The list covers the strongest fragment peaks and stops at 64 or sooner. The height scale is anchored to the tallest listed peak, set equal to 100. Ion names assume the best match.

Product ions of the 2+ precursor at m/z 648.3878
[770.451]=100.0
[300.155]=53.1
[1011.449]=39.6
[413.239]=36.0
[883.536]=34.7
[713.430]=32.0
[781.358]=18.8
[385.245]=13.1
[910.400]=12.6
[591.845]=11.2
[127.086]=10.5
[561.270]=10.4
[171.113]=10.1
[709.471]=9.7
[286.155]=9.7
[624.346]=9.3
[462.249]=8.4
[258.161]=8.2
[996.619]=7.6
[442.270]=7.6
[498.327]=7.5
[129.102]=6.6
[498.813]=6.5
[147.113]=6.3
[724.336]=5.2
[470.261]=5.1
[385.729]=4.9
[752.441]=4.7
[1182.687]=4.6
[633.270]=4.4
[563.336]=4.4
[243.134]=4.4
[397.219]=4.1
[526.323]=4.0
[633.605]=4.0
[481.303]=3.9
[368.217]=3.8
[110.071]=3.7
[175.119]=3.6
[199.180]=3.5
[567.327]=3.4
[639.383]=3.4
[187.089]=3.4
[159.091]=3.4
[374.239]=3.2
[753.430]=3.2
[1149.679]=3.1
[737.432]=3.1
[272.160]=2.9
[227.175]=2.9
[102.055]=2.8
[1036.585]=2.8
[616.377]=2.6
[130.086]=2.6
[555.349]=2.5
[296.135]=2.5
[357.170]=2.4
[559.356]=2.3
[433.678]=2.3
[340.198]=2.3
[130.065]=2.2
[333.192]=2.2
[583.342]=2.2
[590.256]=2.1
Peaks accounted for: y1 at 147.11; y3 at 374.24; y5 at 559.36; y6 at 616.38; y7 at 713.43; y8 at 770.45; y8(2+) at 385.73; y9 at 883.54; y9(2+) at 442.27; y10 at 996.62; y10(2+) at 498.81; y11(2+) at 563.34; y12 at 1182.69; y12(2+) at 591.85; b2 at 171.11; b3 at 300.16; b4 at 413.24; b5 at 526.32; b6 at 583.34; b11 at 1036.59; y1-H2O at 129.10; y1-NH3 at 130.09; y8-NH3 at 753.43; a3 at 272.16; a4 at 385.25; a5 at 498.33; a6 at 555.35; precursor-H2O(2+) at 639.38; internal-LI-CO at 199.18; internal-LI at 227.18; internal-EL at 243.13; internal-PGGK at 340.20; internal-PGGKNI at 567.33; imm. E at 102.06
Candidates, best first:
  IGELIGPGGKNIK: almost certain
PTMs: none
Theoretical neutral mass: 1294.7609 Da
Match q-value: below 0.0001
Precursor neutral mass: 1294.761 Da
Likely co-fragmented peptide: VWTEGYGTGNGR, charge 2, m/z 648.80; its peaks: y1 at 175.12; b2 at 286.16; y6 at 561.27; y7 at 724.34; y8 at 781.36; y9 at 910.40; y10 at 1011.45

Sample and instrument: Source species: Akkermansia muciniphila ATCC BAA-835. The sample: strain: MucT (ATCC BAA-835); material: cells; medium: basal medium; treatment: vehicle control; time: 12 h. Enzymatic digestion was performed using trypsin. Instrument: Orbitrap Exploris 480 (fragmentation by HCD).